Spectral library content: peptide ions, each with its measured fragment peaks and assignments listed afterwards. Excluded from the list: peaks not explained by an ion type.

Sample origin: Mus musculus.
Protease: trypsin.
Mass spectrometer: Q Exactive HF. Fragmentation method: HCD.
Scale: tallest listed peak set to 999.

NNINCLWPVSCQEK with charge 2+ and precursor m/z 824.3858
129.10 191 y1-H2O
130.09 106 y1-NH3
147.11 164 y1
159.09 61 immonium W
197.13 54 PV internal
200.14 53 NI-CO internal
212.07 135 b2-NH3
228.13 56 NI internal
229.09 669 b2
325.15 66 b3-NH3
331.14 93 INC internal
342.18 285 b3
507.23 73 y4
542.21 65 b5-NH3
594.25 247 y5
644.27 60 PVSCQE internal
655.29 64 b6-NH3
790.38 999 y7
976.46 351 y8
1192.54 124 y10
1306.59 237 y11
1419.69 54 y12
ID confidence: 99%

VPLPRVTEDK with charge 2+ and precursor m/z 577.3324
102.06 153 immonium E
129.10 491 y1-H2O
130.09 337 y1-NH3
147.11 571 y1
169.13 166 a2
183.15 266 PL-CO internal
197.13 290 b2
211.14 150 PL internal
262.14 325 y2
422.73 82 y7 2+
504.28 92 b9 2+
527.80 999 y9 2+
698.35 108 PRVTED internal
826.43 84 y7-H2O
844.45 587 y7
957.54 213 y8
1007.55 160 b9
1054.59 221 y9
ID confidence: 99%

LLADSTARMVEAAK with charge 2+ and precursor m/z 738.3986
129.10 724 y1-H2O
130.09 486 y1-NH3
147.11 882 y1
199.18 999 a2
218.15 481 y2
227.18 625 b2
289.19 381 y3
298.21 91 b3
418.23 139 y4
532.28 419 y10 2+
594.31 134 b11 2+
625.32 381 y12 2+
681.85 439 y13 2+
729.40 219 p-H2O 2+
729.89 107 p-NH3 2+
875.48 128 y8
959.50 112 b9
976.53 109 y9
1058.57 197 b10
1063.55 242 y10
1178.58 252 y11
1187.60 513 b11
1249.62 642 y12
1258.64 375 b12
1301.69 175 a13
1329.68 449 b13
ID confidence: 99%